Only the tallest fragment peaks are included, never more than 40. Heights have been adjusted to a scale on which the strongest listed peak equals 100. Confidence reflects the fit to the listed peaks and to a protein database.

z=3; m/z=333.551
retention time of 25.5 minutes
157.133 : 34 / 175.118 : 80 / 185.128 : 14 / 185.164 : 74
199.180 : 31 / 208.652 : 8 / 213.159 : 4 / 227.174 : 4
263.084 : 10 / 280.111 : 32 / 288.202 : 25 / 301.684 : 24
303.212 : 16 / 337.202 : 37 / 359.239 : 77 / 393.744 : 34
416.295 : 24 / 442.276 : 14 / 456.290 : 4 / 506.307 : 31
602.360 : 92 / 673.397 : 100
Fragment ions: 157.133 = int LA-CO, 175.118 = y1, 185.128 = int LA, 185.164 = a2, 199.180 = int IL-CO, 208.652 = y3^2, 213.159 = b2, 227.174 = int IL, 301.684 = y5^2, 303.212 = y2, 337.202 = y6^2, 393.744 = y7^2, 416.295 = y3, 602.360 = y5, 673.397 = y6
Possible identities:
  VILAGELKR (99%)
Elemental formula: C45H83N13O12; Calculated monoisotopic mass: 997.6284 Da; Matched intensity: 75%; Cleavages seen: 6 of 8; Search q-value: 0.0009

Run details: Protease used: trypsin. The instrument used was Q Exactive HF.